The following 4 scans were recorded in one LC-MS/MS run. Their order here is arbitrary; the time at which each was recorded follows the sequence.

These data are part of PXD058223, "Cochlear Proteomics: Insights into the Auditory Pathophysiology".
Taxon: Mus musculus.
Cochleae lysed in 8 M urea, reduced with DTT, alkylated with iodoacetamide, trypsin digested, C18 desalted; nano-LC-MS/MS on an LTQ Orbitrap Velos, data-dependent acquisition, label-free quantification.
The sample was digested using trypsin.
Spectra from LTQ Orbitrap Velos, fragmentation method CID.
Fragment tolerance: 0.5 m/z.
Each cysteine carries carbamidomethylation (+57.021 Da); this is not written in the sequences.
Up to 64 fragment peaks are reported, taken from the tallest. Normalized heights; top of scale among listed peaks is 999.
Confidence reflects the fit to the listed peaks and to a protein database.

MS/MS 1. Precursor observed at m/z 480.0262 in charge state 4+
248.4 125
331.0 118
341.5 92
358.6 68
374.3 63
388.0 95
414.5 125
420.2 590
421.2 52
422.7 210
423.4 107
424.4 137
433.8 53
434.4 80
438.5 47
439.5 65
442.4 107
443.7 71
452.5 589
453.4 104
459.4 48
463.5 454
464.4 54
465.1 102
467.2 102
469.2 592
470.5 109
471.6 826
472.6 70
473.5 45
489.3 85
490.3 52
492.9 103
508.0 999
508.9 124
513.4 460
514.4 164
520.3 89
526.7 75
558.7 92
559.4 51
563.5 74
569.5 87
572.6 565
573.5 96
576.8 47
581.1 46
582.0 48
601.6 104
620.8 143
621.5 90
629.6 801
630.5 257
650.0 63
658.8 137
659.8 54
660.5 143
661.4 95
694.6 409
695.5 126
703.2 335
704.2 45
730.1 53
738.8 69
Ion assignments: 374.3 [y3 +NLK] | 489.3 [y4 +D] | 508.0 [y9 2+] | 572.6 [y10 2+ +E] | 629.6 [y11 2+ +N] | 420.2 [y11 3+] | 703.2 [y12 2+ +F] | 469.2 [y12 3+] | 492.9 [y13 3+ +A] | 341.5 [b3 +KVI] | 442.4 [b4 +T] | 513.4 [b5 +A] | 660.5 [b6 +F] | 331.0 [b6 2+] | 388.0 [b7 2+ +N] | 452.5 [b8 2+ +E] | 601.6 [b11 2+ +GLK] | 658.8 [b12 2+ +N] | 424.4 [b4-H2O] | 514.4 [b5 13C]
Candidate: KVITAFNEGLKNLDNLK - confident, 99%
Retention time: 49.2 min

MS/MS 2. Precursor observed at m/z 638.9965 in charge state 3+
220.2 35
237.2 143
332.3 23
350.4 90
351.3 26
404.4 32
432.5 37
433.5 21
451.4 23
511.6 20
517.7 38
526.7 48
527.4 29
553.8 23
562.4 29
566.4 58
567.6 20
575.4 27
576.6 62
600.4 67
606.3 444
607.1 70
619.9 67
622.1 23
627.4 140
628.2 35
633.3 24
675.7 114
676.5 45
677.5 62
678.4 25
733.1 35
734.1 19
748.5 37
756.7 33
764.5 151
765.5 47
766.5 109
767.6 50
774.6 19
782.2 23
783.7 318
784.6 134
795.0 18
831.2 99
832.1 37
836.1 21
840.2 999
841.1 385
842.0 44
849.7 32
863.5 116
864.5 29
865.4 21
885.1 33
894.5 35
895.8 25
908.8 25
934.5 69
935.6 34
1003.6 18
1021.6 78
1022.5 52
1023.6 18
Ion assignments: 404.4 [y3 +WAK] | 677.5 [y5 +CL] | 764.5 [y6 +S] | 863.5 [y7 +V] | 934.5 [y8 +A] | 1021.6 [y9 +S] | 575.4 [y10 2+ +K] | 675.7 [y12 2+ +AE] | 733.1 [y13 2+ +D] | 783.7 [y14 2+ +T] | 840.2 [y15 2+ +L] | 606.3 [y16 3+ +H] | 237.2 [b2 +VH] | 350.4 [b3 +L] | 451.4 [b4 +T] | 566.4 [b5 +D] | 766.5 [b7 +AE] | 894.5 [b8 +K] | 619.9 [b12 2+] | 885.1 [b16 2+] | 831.2 [y15-H2O 2+] | 332.3 [b3-H2O] | 351.3 [b3 13C] | 678.4 [y5 13C] | 765.5 [y6 13C] | 767.6 [b7 13C] | 864.5 [y7 13C] | 935.6 [y8 13C] | 1022.5 [y9 13C]
Candidate: VHLTDAEKSAVSCLWAK - confident, 99%
Retention time: 48.4 min

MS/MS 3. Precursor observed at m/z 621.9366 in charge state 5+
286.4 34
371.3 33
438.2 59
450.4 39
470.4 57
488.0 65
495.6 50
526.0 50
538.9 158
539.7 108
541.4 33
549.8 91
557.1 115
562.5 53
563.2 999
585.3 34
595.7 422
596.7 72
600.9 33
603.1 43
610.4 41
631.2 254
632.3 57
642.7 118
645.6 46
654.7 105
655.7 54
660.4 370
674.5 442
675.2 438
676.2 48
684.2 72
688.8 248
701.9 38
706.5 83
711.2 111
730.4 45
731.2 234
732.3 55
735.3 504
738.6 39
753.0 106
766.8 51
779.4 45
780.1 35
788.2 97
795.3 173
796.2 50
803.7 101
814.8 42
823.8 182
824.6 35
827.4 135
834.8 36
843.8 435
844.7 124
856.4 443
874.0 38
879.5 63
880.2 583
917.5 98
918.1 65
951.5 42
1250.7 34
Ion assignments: 538.9 [y9 2+] | 595.7 [y10 2+ +L] | 631.2 [y11 2+ +A] | 674.5 [y12 2+ +S] | 731.2 [y13 2+ +L] | 795.3 [y15 2+ +GA] | 843.8 [y16 2+ +P] | 917.5 [y27 3+] | 470.4 [b5] | 541.4 [b6 +A] | 827.4 [b10] | 654.7 [b14 2+] | 711.2 [b15 2+ +L] | 788.2 [b17 2+ +PG] | 823.8 [b18 2+ +A] | 880.2 [b19 2+ +L] | 610.4 [b7-H2O]
Candidate: VADALASAAGHLDDLPGALSALSDLHAHKLR - confident, 99%
Retention time: 69.9 min

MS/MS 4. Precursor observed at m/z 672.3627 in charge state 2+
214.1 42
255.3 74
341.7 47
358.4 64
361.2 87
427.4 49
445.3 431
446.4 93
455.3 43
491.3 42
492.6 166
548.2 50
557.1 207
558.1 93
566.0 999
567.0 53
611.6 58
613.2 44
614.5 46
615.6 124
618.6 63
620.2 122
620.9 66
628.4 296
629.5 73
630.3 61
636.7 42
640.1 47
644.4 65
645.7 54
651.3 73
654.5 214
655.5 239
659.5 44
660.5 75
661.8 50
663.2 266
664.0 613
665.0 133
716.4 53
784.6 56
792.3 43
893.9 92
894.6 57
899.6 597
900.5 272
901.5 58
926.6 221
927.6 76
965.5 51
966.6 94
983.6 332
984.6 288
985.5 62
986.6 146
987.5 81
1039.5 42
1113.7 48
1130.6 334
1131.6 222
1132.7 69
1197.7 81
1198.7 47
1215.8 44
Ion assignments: 358.4 [y3 +PNK] | 445.3 [y4 +S] | 716.4 [y6 +RD] | 926.6 [y8 +PI] | 983.6 [y9 +G] | 492.6 [y9 2+] | 1130.6 [y10 +F] | 566.0 [y10 2+] | 615.6 [y11 2+ +V] | 214.1 [b2 +NV] | 361.2 [b3 +F] | 628.4 [b6 +GPI] | 784.6 [b7 +R] | 899.6 [b8 +D] | 986.6 [b9 +S] | 1197.7 [b11 +PN] | 965.5 [y9-H2O] | 966.6 [y9-NH3] | 1113.7 [y10-NH3] | 557.1 [y10-H2O 2+] | 663.2 [p-H2O 2+] | 446.4 [y4 13C] | 629.5 [b6 13C] | 900.5 [b8 13C] | 927.6 [y8 13C] | 987.5 [b9 13C] | 1131.6 [y10 13C] | 1198.7 [b11 13C]
Candidate: NVFGPIRDSPNK - fairly confident, 90%
Retention time: 28.2 min